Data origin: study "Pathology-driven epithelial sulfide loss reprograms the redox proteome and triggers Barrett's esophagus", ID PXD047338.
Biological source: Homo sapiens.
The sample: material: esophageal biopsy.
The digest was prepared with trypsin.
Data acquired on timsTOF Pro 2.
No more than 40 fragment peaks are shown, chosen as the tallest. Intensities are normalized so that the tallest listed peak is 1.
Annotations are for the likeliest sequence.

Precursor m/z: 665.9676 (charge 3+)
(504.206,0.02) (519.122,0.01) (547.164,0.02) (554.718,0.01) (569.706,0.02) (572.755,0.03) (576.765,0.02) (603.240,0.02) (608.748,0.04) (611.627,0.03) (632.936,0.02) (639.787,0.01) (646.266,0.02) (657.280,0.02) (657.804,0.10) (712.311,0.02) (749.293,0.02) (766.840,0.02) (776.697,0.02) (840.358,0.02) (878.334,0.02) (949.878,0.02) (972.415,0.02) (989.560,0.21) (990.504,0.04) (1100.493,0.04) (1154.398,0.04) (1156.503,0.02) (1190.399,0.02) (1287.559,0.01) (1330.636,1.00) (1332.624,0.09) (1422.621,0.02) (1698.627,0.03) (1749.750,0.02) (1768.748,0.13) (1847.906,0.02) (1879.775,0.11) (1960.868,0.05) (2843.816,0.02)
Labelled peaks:
y6 749.293
y7 878.334
y12 1422.621
y15 1768.748
y10-NH3++ 603.240
y11-H2O++ 646.266
y13-H2O++ 766.840
y14-H2O++ 840.358
y16-NH3 1879.775
Leading candidate: VQAM[Oxidation]QISSEKEEDDNEK (prob. 90%)
Mods: oxidation on M4; Molecular formula: C79H130N22O36S; Calculated mass: 1994.8739 Da; Mass error: +3.5 ppm; Bonds covered: 4 of 16; Taxon: Homo sapiens; Neutral mass: 1994.881 Da; Order not shown by the fragments: V1-Q2, A3-Q5, I6-K10, E12-K17